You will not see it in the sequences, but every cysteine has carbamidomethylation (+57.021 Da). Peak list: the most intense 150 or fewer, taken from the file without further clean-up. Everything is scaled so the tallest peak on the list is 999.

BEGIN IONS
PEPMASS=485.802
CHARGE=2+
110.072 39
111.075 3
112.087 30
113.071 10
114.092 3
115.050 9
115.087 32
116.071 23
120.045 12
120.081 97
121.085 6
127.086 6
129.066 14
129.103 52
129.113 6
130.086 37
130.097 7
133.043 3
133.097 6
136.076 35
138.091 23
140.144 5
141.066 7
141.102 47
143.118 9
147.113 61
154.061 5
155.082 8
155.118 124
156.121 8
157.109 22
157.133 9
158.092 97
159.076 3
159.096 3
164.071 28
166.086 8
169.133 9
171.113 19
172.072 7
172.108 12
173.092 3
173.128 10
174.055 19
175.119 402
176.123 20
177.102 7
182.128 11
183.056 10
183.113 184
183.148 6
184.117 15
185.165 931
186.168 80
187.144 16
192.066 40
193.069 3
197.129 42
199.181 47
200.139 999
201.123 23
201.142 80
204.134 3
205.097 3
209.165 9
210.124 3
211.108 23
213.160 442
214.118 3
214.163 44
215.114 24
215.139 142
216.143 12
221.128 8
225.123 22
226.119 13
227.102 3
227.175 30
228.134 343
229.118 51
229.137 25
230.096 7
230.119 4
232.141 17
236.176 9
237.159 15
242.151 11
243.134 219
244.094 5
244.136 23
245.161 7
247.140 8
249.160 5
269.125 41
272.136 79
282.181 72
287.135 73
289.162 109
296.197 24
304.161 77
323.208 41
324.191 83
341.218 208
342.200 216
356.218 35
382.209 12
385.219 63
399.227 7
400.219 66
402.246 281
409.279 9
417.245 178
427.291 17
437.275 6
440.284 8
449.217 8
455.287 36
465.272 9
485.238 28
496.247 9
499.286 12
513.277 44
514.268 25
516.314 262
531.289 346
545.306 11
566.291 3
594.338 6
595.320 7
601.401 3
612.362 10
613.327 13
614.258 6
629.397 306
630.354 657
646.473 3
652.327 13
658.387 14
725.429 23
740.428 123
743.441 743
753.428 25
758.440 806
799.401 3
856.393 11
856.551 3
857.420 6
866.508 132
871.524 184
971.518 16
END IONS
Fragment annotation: 112.087 -> R-NH3 immonium | 129.113 -> R immonium | 157.109 -> y_1-H2O | 158.092 -> y_1-NH3 | 159.096 -> y_1-NH3 M+1 | 175.119 -> y_1 | 176.123 -> y_1 M+1 | 185.165 -> a_2 | 186.168 -> a_2 M+1 | 213.160 -> b_2 | 214.163 -> b_2 M+1 | 215.139 -> internal LE-CO | 216.143 -> internal LE-CO M+1 | 225.123 -> internal LE-H2O | 243.134 -> internal LE | 244.136 -> internal LE M+1 | 287.135 -> y_2-NH3 | 304.161 -> y_2 | 324.191 -> b_3-H2O | 342.200 -> b_3 | 356.218 -> internal LEL | 400.219 -> y_3-NH3 | 417.245 -> y_3 | 427.291 -> a_4 | 437.275 -> b_4-H2O | 455.287 -> b_4 | 499.286 -> y_4-NH3 | 516.314 -> y_4 | 629.397 -> y_5 | 740.428 -> y_6-H2O | 758.440 -> y_6 | 871.524 -> y_7
Candidates:
1. VLELVIER (confident)
Formula: C44H79N11O13
Calculated mass: 969.5859 Da
Share of listed intensity explained: 45%
Bond coverage: 7 of 7
Observed mass: 969.589 Da
Residues whose order the peaks leave open: none

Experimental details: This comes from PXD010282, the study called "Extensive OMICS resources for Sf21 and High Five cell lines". Organisms in this study: Spodoptera frugiperda and Trichoplusia ni. Sample conditions: strain: Sf21; material: cells; extract: tryptic peptides, high pH reversed-phase prefractionated; method: MaxQuant Andromeda peak list, HCD FTMS. Proteins were cut into peptides with trypsin. Multiply charged fragments may be listed at their singly charged m/z, since the data were charge-deconvoluted.